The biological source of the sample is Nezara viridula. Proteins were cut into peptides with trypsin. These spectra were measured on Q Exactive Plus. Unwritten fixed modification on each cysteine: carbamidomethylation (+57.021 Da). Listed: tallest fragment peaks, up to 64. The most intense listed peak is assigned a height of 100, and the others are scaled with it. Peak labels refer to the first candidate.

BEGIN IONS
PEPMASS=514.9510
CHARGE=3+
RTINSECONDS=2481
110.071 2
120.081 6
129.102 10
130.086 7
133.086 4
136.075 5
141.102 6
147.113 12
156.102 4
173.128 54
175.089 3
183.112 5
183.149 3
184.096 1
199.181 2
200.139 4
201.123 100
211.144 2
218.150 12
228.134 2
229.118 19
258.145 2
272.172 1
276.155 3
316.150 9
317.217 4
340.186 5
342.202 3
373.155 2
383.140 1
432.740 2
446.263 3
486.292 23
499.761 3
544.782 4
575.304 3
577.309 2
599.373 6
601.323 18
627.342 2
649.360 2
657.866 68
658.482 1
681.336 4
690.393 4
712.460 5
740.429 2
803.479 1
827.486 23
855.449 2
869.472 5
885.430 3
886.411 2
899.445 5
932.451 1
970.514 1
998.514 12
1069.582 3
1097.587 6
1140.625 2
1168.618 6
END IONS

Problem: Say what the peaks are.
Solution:
147.113 → y1
218.150 → y2
317.217 → y3
446.263 → y4
575.304 → y5
932.451 → y8
544.782 → y9^2
601.323 → y10^2
657.866 → y11^2
229.118 → b2
342.202 → b3
855.449 → b7
1097.587 → b9
129.102 → y1-18
130.086 → y1-17
200.139 → y2-18
649.360 → y11-17^2
201.123 → a2
1069.582 → a9

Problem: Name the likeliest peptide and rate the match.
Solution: DILLRDELEEVAK
Reliability: 99%

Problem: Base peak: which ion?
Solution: The peak at m/z 201.123 comes from a2, that is, the first 2 residues (DI), charge 1+, minus CO.